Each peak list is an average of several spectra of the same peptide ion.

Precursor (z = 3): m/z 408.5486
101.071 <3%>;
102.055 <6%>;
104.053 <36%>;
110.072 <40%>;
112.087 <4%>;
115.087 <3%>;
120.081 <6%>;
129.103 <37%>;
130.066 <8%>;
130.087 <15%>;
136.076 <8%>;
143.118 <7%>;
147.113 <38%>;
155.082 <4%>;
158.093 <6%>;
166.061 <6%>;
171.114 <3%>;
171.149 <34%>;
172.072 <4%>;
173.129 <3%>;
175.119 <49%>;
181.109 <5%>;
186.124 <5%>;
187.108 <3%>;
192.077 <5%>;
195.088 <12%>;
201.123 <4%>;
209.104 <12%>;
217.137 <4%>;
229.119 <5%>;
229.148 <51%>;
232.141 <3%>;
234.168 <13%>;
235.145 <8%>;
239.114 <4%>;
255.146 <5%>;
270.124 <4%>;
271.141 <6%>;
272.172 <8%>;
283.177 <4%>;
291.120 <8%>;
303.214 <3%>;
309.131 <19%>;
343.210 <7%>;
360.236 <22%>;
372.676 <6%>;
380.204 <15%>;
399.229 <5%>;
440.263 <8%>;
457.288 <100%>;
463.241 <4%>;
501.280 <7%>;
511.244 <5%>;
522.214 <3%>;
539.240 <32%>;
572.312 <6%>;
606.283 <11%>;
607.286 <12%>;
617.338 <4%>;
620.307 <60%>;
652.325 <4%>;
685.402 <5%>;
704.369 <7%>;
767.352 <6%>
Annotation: y1+ +R at 175.119; y2+ +K at 303.214; y3+ +G at 360.236; y4+ +P at 457.288; y4++ at 229.148; y5+ +D at 572.312; y6+ +L at 685.402; b2+ +HG at 195.088; b3+ +N at 309.131; b5+ +VM at 539.240; b5++ at 270.124; b6+ +L at 652.325; b7+ +D at 767.352; y1-NH3+ at 158.093; y4-NH3+ at 440.263; b3-H2O+ at 291.120; b5-NH3+ at 522.214; a5+ at 511.244; internal PG at 155.082; internal GN at 172.072; internal GK at 186.124; internal LD-CO at 201.123; internal LD at 229.119; internal GNV at 271.141; internal PGK at 283.177; immonium M at 104.053; immonium H at 110.072; immonium R-NH3 at 112.087
Likeliest peptide: HGNVMLDPGKR
Probability correct: 0.99
Elemental formula: C51H86N18O15S; Theoretical neutral mass: 1222.6241 Da; Intensity explained: 54%; Bonds covered: 8 of 10; Protein's organism: Escherichia coli; Order not shown by the fragments: H1-G2, V4-M5

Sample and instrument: The sample is from Escherichia coli. Ions fragmented via HCD.